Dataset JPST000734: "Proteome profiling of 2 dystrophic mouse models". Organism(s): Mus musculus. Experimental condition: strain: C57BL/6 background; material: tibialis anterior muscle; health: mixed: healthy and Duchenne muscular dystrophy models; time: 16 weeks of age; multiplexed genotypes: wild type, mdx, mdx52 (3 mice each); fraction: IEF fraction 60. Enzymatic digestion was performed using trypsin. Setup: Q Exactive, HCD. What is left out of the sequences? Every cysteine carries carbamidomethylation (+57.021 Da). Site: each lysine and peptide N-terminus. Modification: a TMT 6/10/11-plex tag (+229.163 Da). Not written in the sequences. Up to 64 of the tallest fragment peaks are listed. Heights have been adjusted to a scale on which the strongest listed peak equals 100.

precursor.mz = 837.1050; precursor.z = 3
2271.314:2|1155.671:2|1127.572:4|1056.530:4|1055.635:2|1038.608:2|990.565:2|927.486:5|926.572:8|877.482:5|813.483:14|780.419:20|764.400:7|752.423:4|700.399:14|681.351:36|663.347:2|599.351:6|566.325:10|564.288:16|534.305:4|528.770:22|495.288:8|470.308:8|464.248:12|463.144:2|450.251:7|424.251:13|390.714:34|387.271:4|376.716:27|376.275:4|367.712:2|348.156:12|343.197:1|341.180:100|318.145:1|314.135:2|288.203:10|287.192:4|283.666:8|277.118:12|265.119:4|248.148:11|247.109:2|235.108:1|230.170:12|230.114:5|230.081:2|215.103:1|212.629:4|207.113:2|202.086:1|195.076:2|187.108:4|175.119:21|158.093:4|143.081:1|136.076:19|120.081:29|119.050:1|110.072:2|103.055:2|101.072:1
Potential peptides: {"GHAADVFEAYTQLLTEM[Oxidation]VLR": 0.99}
Modified residues: oxidation on M17 | Chemical formula: C109[13C]4H178N27[15N]O34S | Calculated monoisotopic mass: 2508.2886 Da | Error: +1.8 ppm | Protein match: E3 ubiquitin-protein ligase UBR4 (Ubr4, A2AN08)
What each peak is:
2271.314:2 = unknown|1155.671:2 = y10-CH4SO|1127.572:4 = b9|1056.530:4 = b8|1055.635:2 = unknown|1038.608:2 = unknown|990.565:2 = y8|927.486:5 = b7|926.572:8 = y8-CH4SO|877.482:5 = y7|813.483:14 = y7-CH4SO|780.419:20 = b6|764.400:7 = y6|752.423:4 = a6|700.399:14 = y6-CH4SO|681.351:36 = b5|663.347:2 = y5|599.351:6 = y5-CH4SO|566.325:10 = b4|564.288:16 = b9(2+)|534.305:4 = y4|528.770:22 = b8(2+)|495.288:8 = b3|470.308:8 = y4-CH4SO|464.248:12 = b7(2+)|463.144:2 = unknown|450.251:7 = unknown|424.251:13 = b2|390.714:34 = b6(2+)|387.271:4 = y3|376.716:27 = unknown|376.275:4 = unknown|367.712:2 = unknown|348.156:12 = int FEA|343.197:1 = int TQL|341.180:100 = b5(2+)|318.145:1 = unknown|314.135:2 = unknown|288.203:10 = y2|287.192:4 = b1|283.666:8 = b4(2+)|277.118:12 = int FE|265.119:4 = int YT|248.148:11 = b3(2+)|247.109:2 = int YT-H2O|235.108:1 = int AY|230.170:12 = intact tag|230.114:5 = int TQ|230.081:2 = unknown|215.103:1 = int DV|212.629:4 = b2(2+)|207.113:2 = int AY-CO|202.086:1 = unknown|195.076:2 = unknown|187.108:4 = int DV-CO|175.119:21 = y1|158.093:4 = y1-NH3|143.081:1 = int AA|136.076:19 = imm Y|120.081:29 = imm F|119.050:1 = unknown|110.072:2 = imm H|103.055:2 = unknown|101.072:1 = imm Q